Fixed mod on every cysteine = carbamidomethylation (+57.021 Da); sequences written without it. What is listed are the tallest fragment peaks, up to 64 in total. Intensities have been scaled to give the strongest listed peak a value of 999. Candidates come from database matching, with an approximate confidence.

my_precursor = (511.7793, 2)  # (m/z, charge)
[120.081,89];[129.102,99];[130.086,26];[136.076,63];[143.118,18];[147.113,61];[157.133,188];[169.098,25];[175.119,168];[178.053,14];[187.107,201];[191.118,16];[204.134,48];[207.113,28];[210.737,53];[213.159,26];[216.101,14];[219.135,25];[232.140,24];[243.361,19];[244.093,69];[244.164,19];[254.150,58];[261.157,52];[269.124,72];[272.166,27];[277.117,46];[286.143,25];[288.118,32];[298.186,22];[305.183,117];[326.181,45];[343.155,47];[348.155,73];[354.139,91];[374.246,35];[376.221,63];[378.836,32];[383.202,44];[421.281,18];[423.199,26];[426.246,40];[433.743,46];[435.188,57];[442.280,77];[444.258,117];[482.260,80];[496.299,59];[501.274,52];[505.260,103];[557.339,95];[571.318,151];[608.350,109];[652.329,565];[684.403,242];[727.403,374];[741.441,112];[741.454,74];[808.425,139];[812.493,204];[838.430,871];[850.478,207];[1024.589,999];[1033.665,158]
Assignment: ALSVFEATGK (0.99)
Modifications: none
Error: -0.4 ppm
Bonds covered: 7 of 9
Stretches of unproven order: A1-L2, S3-V4
Annotated peaks:
mz,ion
147.113,y1
204.134,y2
305.183,y3
376.221,y4
505.260,y5
652.329,y6
838.430,y8
129.102,y1-H2O
130.086,y1-NH3
187.107,y2-NH3
254.150,b3-H2O
157.133,a2
244.164,a3
348.155,int. FEA
120.081,F immonium

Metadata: Origin (species): Chlamydomonas reinhardtii. Experimental condition: material: cells, membrane-enriched pellet; treatment: UV-B; time: 16 h; medium: High Salt Medium. The peptides come from proteins digested with trypsin. MS used: Q Exactive HF.